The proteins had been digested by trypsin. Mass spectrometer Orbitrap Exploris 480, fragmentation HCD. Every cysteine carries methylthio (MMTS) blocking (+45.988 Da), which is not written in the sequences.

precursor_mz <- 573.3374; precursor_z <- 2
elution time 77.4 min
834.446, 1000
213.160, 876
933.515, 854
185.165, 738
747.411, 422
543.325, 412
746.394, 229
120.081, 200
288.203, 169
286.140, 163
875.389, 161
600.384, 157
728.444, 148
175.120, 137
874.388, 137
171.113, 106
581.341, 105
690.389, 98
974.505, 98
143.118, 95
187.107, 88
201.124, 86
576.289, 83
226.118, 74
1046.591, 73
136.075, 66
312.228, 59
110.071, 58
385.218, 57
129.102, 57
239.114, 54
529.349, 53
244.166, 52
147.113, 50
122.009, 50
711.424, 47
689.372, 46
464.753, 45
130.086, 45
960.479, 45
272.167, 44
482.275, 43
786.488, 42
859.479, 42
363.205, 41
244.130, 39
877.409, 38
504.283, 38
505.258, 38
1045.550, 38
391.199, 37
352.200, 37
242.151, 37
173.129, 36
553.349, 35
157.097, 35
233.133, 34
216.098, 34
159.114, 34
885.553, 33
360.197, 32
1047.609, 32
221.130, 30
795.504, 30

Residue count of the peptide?
The peptide has 11 residues.

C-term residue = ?
Arginine (R).

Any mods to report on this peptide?
No, none to report.

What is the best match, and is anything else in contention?
  VLVSGFPTGLR [0.99]

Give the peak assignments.
120.081 (imm(F)), 143.118 (int. GL-CO), 159.114 (int. VS-CO), 171.113 (int. GL), 175.120 (y1), 185.165 (a2), 187.107 (int. VS), 213.160 (b2), 226.118 (int. VSG-H2O), 244.130 (int. VSG), 272.167 (y5^2), 288.203 (y2), 312.228 (b3), 391.199 (int. VSGF), 543.325 (y5), 690.389 (y6), 747.411 (y7), 834.446 (y8), 933.515 (y9), 1046.591 (y10)

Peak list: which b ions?
b2 and b3.

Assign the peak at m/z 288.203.
The signal at m/z 288.203 is annotated y2: the last 2 residues (LR), charge 1+.

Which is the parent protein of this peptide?
Interferon-induced protein 35 (Ifi35, F7FJL7), residues 135 to 145.

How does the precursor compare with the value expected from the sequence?
The m/z should be 573.3375 in theory, so the error is -0.2 ppm.